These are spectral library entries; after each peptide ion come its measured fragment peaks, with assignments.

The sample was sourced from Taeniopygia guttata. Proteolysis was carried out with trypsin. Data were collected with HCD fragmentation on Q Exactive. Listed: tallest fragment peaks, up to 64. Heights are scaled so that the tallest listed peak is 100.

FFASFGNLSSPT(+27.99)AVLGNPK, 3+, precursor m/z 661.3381
146.096 ... 13
147.112 ... 6 "y(1)"
159.091 ... 6
172.072 ... 3
181.097 ... 8
185.165 ... 3
199.107 ... 4
200.139 ... 3
207.113 ... 3
209.128 ... 5
218.150 ... 5
226.155 ... 3 "y(2)-H2O"
227.102 ... 3
231.185 ... 4
240.134 ... 4
244.165 ... 20 "y(2)"
252.134 ... 6
259.180 ... 100
263.137 ... 4
267.149 ... 28 "a(2)"
285.156 ... 3 "internal GNL"
287.175 ... 23
295.144 ... 13 "b(2)"
300.171 ... 3
319.141 ... 5 "internal FGN"
319.197 ... 10
341.184 ... 3 "y(3)-NH3"
356.197 ... 25
358.210 ... 4 "y(3)"
366.182 ... 4 "b(3)"
369.212 ... 3
376.222 ... 2
380.192 ... 4
397.207 ... 4 "internal PT(+27.99)AV"
398.206 ... 6 "y(4)-NH3"
399.243 ... 5
415.230 ... 17 "y(4)"
427.234 ... 19
432.283 ... 6
435.202 ... 3 "b(4)-H2O"
449.220 ... 7
462.764 ... 4 "y(9)^2"
479.261 ... 7
497.272 ... 5 "y(10)-H2O^2"
528.315 ... 19 "y(5)"
562.302 ... 3
610.356 ... 3 "y(6)-NH3"
627.384 ... 8 "y(6)"
689.418 ... 21
698.418 ... 9 "y(7)"
754.321 ... 3 "b(7)-NH3"
771.347 ... 4 "b(7)"
788.488 ... 13
809.450 ... 8 "y(8)-H2O"
827.465 ... 5 "y(8)"
859.524 ... 9
878.503 ... 2
915.536 ... 3
924.514 ... 19 "y(9)"
928.545 ... 43
1011.550 ... 7 "y(10)"
1017.543 ... 3
1062.550 ... 3
1098.583 ... 6 "y(11)"
Probability: 90%